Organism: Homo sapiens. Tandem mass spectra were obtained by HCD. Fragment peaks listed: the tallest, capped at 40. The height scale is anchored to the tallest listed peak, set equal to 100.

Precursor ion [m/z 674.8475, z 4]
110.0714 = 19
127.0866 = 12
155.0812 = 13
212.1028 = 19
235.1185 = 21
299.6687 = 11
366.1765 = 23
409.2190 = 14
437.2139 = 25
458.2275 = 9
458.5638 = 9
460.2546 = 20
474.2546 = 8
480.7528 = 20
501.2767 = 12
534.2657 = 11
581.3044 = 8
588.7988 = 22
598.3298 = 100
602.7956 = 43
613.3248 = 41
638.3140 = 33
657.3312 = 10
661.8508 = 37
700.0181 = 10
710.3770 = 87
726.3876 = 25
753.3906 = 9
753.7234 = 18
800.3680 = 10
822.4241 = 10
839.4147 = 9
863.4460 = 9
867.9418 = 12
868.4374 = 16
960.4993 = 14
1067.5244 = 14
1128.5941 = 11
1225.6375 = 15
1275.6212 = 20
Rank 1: (+42.01)-GGGPGAPHEGPLHAPPPPAPHQPPAASR (fairly high)
Modified residues: acetylation on the N-terminus
Elemental formula: C120H178N38O34
Calculated mass: 2695.3368 Da
Precursor error: +8.9 ppm
Intensity explained: 65%
Cleavages seen: 10 of 27
Residues whose order the peaks leave open: G1-A6, P7-A14, P18-A19, P24-R28
What each peak is: 110.0714 [Imm-H] | 127.0866 [int GP-CO] | 155.0812 [int GP] | 212.1028 [int GGP] | 235.1185 [int PH] | 299.6687 [y(6)++] | 409.2190 [y(12)+++] | 460.2546 [int PPPPA] | 480.7528 [y(9)++] | 501.2767 [y(5)+] | 581.3044 [y(6)-NH3+] | 598.3298 [y(6)+] | 613.3248 [y(12)++] | 661.8508 [y(13)++] | 710.3770 [y(14)++] | 726.3876 [y(7)+] | 753.3906 [y(22)+++] | 753.7234 [y(22)+++ iso1] | 863.4460 [y(8)+] | 960.4993 [y(9)+] | 1128.5941 [y(11)+] | 1225.6375 [y(12)+]